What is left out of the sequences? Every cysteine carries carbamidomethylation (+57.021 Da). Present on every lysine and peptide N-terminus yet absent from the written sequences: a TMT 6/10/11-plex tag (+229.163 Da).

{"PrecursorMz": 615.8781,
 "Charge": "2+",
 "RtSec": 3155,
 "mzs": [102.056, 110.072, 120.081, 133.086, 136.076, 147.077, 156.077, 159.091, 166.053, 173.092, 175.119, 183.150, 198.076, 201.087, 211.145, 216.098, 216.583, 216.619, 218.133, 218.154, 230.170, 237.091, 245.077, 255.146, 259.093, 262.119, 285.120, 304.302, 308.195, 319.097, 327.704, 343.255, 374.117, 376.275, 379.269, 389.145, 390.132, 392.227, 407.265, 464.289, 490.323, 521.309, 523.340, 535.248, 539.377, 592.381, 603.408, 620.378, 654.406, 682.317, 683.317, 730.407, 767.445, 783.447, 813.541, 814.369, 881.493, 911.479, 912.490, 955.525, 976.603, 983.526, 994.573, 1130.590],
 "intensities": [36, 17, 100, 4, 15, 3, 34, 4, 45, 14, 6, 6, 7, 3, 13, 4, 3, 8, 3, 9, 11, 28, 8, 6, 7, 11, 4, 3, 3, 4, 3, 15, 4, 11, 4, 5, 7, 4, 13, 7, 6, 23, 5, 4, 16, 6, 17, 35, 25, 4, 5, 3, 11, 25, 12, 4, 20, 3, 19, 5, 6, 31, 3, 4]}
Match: LFLPLYVH
Confidence in the match: 50%
Close rivals: IFIPIYVH, probability 50%
These differ only by I and L, which have the same mass.
Fragment annotation (top candidate): 110.072 H immonium | 120.081 F immonium | 136.076 Y immonium | 156.077 y1 | 230.170 intact tag | 255.146 y2 | 343.255 b1 | 490.323 b2 | 603.408 b3 | 813.541 b5 | 976.603 b6

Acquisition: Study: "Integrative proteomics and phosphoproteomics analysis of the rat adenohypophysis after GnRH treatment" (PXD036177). The sample comes from Rattus norvegicus. Conditions of this sample: material: adenohypophysis; multiplexed conditions: negative control and GnRH (gonadorelin) treated. Cleaved with trypsin. The fragmentation method was HCD, and the measurements were made on Q Exactive HF.